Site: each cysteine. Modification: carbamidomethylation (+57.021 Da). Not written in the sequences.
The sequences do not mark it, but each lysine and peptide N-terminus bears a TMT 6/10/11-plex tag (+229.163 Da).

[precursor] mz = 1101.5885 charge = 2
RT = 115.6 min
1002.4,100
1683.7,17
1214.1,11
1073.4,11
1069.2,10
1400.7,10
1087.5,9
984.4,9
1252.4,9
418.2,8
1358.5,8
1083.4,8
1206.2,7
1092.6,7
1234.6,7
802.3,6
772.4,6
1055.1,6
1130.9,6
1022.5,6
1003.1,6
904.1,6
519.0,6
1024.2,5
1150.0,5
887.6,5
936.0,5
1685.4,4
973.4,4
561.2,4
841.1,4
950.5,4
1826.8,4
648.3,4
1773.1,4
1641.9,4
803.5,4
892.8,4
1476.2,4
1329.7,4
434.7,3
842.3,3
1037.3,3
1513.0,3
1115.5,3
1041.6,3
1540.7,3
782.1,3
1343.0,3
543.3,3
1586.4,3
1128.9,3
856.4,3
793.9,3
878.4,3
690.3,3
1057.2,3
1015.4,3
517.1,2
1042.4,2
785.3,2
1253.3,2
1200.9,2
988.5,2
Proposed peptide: GMTPGEAEIHFLENAK
Confidence: 0.99
Modified residues: only the fixed ones
Backbone bonds with an ion: 11 of 15
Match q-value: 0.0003
From protein: Band 4.1-like protein 1 (EPB41L1, Q9H4G0)
Location: 263-278
Precursor neutral mass: 2201.162 Da
Fragment matches: 418.2 b2; 543.3 y3-H2O; 561.2 y3; 690.3 y4; 793.9 y12++; 802.3 b6; 892.8 y14++; 950.5 y6; 984.4 b8-H2O; 1002.4 b8; 1087.5 y7; 1092.6 prec-H2O++; 1115.5 b9; 1234.6 b10-H2O; 1252.4 b10; 1253.3 b10 M+1; 1329.7 y9; 1400.7 y10; 1641.9 b13; 1683.7 y13; 1826.8 b15

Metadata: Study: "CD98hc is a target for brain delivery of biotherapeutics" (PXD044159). Sample species: Homo sapiens. Peptides were produced with trypsin as the protease. Recorded with CID fragmentation (instrument: Orbitrap Fusion). Low-resolution MS/MS; allow 0.5 m/z on fragment masses.